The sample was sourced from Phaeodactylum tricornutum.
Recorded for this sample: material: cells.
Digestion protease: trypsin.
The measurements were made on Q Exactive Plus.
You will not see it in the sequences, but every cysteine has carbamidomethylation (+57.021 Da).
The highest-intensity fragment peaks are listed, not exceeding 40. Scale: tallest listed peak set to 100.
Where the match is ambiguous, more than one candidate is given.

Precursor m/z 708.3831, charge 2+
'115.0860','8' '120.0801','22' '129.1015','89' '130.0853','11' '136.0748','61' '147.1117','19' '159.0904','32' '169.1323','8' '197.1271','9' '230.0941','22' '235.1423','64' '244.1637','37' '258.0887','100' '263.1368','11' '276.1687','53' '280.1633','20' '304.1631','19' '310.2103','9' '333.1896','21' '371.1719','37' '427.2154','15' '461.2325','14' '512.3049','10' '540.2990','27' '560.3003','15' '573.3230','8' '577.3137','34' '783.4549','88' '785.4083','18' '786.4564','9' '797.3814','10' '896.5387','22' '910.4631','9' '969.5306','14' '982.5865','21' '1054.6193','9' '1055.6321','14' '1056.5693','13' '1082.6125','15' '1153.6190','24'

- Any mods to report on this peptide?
  Nope.

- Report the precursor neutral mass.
  1414.752 Da, where the mass equals 2 times (m/z − 1.00728).

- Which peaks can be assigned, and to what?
  147.11 (y1 +K), 244.16 (y2 +P), 573.32 (y5 +SEL), 783.45 (y7 +PL), 896.54 (y8 +I), 1056.57 (y9 +C), 1153.62 (y10 +P), 577.31 (y10²⁺), 263.14 (b2 +YV), 129.10 (y1-H2O), 130.09 (y1-NH3), 235.14 (a2), 371.17 (internal PCI), 427.22 (internal PLSE), 540.30 (internal PLSEL), 136.07 (immonium Y)

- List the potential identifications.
  YVPCIPLSELPK
Probability correct: 99%